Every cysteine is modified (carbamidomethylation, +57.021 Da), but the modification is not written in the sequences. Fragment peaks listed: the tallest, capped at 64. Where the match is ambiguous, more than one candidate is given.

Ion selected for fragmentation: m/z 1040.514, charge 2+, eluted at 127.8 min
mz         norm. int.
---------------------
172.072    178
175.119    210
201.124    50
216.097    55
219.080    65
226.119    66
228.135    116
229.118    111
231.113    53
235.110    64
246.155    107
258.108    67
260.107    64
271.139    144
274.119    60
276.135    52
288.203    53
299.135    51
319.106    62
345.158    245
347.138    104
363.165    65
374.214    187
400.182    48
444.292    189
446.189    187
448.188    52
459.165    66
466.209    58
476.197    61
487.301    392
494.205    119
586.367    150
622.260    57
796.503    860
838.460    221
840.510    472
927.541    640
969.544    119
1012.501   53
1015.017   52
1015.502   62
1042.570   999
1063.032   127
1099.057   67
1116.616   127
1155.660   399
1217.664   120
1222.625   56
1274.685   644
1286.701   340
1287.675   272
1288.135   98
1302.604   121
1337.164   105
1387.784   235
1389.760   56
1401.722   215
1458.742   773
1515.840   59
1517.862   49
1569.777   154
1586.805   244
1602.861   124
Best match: GAMSFQGDMIDMPLVLQAR [high]
Mods: none
Molecular formula: C89H146N24O27S3
From protein: Citramalyl-CoA lyase, mitochondrial (NEMVEDRAFT_v1g179528, A7RLV7)
Protein's organism: Nematostella vectensis
Measured neutral mass: 2079.013 Da
Residues the ladder does not order: G1-M3, P13-L14
Fragment assignments: y_1 = 175.119 | internal ID-CO = 201.124 | internal MS = 219.080 | internal ID = 229.118 | internal SF = 235.110 | y_2 = 246.155 | b_3 = 260.107 | internal FQ = 276.135 | internal SFQ-H2O = 345.158 | b_4 = 347.138 | internal SFQ = 363.165 | y_3 = 374.214 | a_5 = 466.209 | b_5-H2O = 476.197 | y_4 = 487.301 | b_5 = 494.205 | y_5 = 586.367 | b_6 = 622.260 | y_7 = 796.503 | y_8 = 927.541 | y_9 = 1042.570 | y_10 = 1155.660 | y_11 = 1286.701 | y_12 = 1401.722 | y_13 = 1458.742 | y_14-NH3 = 1569.777 | y_14 = 1586.805

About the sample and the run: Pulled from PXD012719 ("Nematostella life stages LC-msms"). The sample material stems from Nematostella vectensis. Cleaved with trypsin. The instrument in this experiment was Q Exactive; ions were fragmented by HCD.